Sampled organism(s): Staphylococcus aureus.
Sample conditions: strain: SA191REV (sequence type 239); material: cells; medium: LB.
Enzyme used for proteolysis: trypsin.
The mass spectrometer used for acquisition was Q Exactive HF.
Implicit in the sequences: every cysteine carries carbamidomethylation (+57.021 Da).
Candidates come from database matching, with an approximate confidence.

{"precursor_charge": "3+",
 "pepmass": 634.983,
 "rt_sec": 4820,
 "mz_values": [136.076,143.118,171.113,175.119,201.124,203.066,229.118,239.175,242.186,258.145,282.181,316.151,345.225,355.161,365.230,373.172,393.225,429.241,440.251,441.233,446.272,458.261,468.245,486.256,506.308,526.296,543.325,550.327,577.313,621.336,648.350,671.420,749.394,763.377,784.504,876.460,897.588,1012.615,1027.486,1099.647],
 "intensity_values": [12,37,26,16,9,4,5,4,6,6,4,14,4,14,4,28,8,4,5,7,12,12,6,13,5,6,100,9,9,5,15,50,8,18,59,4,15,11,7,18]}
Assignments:
y1	175.119
y3	345.225
y4	446.272
y5	577.313
y6	648.350
y7	763.377
y8	876.460
b4	393.225
b5	506.308
b6	621.336
b7	749.394
b9	1027.486
y4-NH3	429.241
a4	365.230
Imm-Y	136.076
Rank 1: LAAHIDQYDIDAMTGIR (0.99)
Monoisotopic mass: 1901.9305 Da | Intensity explained: 22% | Bond coverage: 11 of 16 | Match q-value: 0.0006 | Protein match: Alkyl hydroperoxide reductase subunit F (ahpF, P66012) | Taxon: Staphylococcus aureus | Termini: one end was not made by the enzyme | Residues the ladder does not order: L1-H4, Y8-D9, G15-I16